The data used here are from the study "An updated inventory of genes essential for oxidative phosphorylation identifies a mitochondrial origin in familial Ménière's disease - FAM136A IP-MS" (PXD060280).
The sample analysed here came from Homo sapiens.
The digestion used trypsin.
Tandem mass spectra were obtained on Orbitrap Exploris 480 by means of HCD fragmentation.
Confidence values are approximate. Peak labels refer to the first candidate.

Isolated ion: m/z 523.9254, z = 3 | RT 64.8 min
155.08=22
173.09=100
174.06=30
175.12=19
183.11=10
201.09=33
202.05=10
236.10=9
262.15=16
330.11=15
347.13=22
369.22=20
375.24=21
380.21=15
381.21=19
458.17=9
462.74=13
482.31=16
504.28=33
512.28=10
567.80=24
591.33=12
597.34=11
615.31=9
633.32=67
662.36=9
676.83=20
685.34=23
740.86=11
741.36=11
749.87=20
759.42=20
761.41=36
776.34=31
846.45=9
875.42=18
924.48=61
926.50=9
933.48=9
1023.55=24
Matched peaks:
173.09	a2
175.12	y1
201.09	b2
262.15	y2
347.13	internal-W[+31.9898]Q
375.24	y3
381.21	y6^2
462.74	y7^2
504.28	y4
512.28	y8^2
567.80	y9-NH3^2
615.31	y5-H2O
633.32	y5
676.83	y10-NH3^2
685.34	y10^2
740.86	y11-H2O^2
741.36	y11-H2O^2 iso1
749.87	y11^2
761.41	y6
924.48	y7
1023.55	y8
Proposed peptides:
#1 AEW[+31.9898]QVYKEEISR (90%)
PTMs: dioxidation on W3 | Elemental formula: C69H104N18O24 | Calculated mass: 1568.7471 Da | Backbone bonds with an ion: 10 of 11 | Precursor neutral mass: 1568.754 Da